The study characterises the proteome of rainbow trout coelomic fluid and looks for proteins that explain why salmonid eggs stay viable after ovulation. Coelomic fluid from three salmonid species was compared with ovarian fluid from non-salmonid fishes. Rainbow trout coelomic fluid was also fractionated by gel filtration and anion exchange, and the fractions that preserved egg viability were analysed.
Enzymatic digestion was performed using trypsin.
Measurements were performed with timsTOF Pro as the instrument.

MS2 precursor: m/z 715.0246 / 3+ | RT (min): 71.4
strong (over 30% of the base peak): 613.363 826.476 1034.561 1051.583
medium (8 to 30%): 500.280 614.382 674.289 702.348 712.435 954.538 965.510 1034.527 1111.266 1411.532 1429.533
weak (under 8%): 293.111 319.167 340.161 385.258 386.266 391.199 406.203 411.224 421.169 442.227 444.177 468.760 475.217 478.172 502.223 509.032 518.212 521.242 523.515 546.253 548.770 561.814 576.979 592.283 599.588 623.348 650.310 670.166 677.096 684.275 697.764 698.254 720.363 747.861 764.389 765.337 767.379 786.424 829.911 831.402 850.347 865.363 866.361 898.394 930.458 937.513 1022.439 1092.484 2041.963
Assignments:
ion	m/z
y3 +LPR	385.258
y4 +D	500.280
y5 +I	613.363
y6 +V	712.435
y7 +N	826.476
y8 +Q	954.538
y9 +P	1051.583
y10++ +A	561.814
b3 +VQY	391.199
b6 +ELS	720.363
b10	1092.484
y8-NH3	937.513
y8-H2O++	468.760
y9-NH3	1034.561
b4-H2O	502.223
b6-H2O	702.348
b7-H2O	831.402
internal-YE	293.111
internal-PQN	340.161
internal-QYE	421.169
internal-NVID	442.227
Ranked matches:
1) VQYELSEDGAPQNVIDLPR, near certain, 99%
Modifications: none
Formula: C93H147N25O33
Monoisotopic mass: 2142.0593 Da
Mass error: -3.4 ppm
Share of listed intensity explained: 59%
Bonds covered: 10 of 18
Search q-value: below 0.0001
Residues the ladder does not order: V1-Y3, E4-S6, E7-G9, L17-R19